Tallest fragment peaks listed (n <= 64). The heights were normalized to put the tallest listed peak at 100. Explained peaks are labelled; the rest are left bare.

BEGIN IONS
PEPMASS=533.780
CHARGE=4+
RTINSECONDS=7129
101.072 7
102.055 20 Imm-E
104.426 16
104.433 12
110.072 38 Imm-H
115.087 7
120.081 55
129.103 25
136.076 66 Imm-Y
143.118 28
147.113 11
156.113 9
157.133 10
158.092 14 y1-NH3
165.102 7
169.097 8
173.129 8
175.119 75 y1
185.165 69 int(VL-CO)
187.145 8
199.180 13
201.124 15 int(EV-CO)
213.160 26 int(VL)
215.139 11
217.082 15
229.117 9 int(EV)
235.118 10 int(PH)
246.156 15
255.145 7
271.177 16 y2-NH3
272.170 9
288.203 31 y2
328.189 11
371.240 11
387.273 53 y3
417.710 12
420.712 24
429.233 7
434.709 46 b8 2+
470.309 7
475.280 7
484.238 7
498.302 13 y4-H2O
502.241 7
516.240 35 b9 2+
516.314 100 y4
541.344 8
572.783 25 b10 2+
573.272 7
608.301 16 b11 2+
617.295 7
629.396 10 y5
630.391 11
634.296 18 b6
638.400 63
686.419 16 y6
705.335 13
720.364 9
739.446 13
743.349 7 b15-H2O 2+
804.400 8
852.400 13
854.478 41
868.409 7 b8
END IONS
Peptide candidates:
  RGM[Oxidation]VSSPHYLASGSGLEVLR	secure
Mods: oxidation on M3
Calculated mass: 2131.0844 Da
Matched intensity: 57%
Cleavages seen: 11 of 19
Protein: Glutathione hydrolase proenzyme (ggt_1, A0ABR4RG73)
Protein positions: 18-37
Order not shown by the fragments: R1-S6, P7-H8, S12-S14

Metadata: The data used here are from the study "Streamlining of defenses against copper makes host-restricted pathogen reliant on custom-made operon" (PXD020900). Source organism: Bordetella bronchiseptica. Proteolysis was carried out with trypsin. Instrument for these spectra: Q Exactive.